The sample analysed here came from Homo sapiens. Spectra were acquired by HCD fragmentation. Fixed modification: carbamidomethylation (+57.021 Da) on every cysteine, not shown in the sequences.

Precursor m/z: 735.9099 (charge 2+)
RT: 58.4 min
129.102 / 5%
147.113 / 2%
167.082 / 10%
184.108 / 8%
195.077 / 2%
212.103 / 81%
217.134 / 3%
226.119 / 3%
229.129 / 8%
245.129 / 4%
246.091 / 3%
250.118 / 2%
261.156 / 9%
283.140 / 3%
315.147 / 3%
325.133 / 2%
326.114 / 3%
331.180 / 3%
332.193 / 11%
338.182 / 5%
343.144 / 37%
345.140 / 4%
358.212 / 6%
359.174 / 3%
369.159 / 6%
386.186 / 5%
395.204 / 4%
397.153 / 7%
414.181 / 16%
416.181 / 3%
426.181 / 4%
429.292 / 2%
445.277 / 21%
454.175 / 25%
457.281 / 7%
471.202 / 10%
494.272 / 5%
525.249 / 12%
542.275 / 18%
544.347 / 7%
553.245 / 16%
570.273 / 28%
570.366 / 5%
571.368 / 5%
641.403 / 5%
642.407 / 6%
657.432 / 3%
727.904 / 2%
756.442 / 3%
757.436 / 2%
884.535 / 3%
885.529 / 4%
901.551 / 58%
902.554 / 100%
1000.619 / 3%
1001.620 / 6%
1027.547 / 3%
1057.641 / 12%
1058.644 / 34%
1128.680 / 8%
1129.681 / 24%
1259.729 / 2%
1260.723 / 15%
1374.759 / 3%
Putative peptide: PNMAGVPFLVLANK
Estimated confidence: 99%
PTMs: none
Calculated monoisotopic mass: 1469.8065 Da
Matched intensity: 61%
Backbone bonds with an ion: 11 of 13
Precursor neutral mass: 1469.805 Da
Stretches of unproven order: P1-N2, P7-F8
Peaks accounted for:
129.102 / 5% = y1-H2O
147.113 / 2% = y1
167.082 / 10% = none
184.108 / 8% = a2
195.077 / 2% = b2-NH3
212.103 / 81% = b2
217.134 / 3% = int PF-CO
226.119 / 3% = none
229.129 / 8% = none
245.129 / 4% = int PF
246.091 / 3% = int NM
250.118 / 2% = none
261.156 / 9% = y2
283.140 / 3% = none
315.147 / 3% = a3
325.133 / 2% = b3-H2O
326.114 / 3% = b3-NH3
331.180 / 3% = none
332.193 / 11% = y3
338.182 / 5% = none
343.144 / 37% = b3
345.140 / 4% = none
358.212 / 6% = int PFL
359.174 / 3% = int MAGV
369.159 / 6% = none
386.186 / 5% = a4
395.204 / 4% = none
397.153 / 7% = b4-NH3
414.181 / 16% = b4
416.181 / 3% = none
426.181 / 4% = none
429.292 / 2% = none
445.277 / 21% = y4
454.175 / 25% = b5-NH3
457.281 / 7% = int VPFL
471.202 / 10% = b5
494.272 / 5% = none
525.249 / 12% = none
542.275 / 18% = a6
544.347 / 7% = y5
553.245 / 16% = b6-NH3
570.273 / 28% = b6
570.366 / 5% = int PFLVL
571.368 / 5% = none
641.403 / 5% = int PFLVLA
642.407 / 6% = none
657.432 / 3% = y6
727.904 / 2% = none
756.442 / 3% = none
757.436 / 2% = none
884.535 / 3% = none
885.529 / 4% = none
901.551 / 58% = y8
902.554 / 100% = none
1000.619 / 3% = y9
1001.620 / 6% = none
1027.547 / 3% = none
1057.641 / 12% = y10
1058.644 / 34% = none
1128.680 / 8% = y11
1129.681 / 24% = none
1259.729 / 2% = y12
1260.723 / 15% = none
1374.759 / 3% = none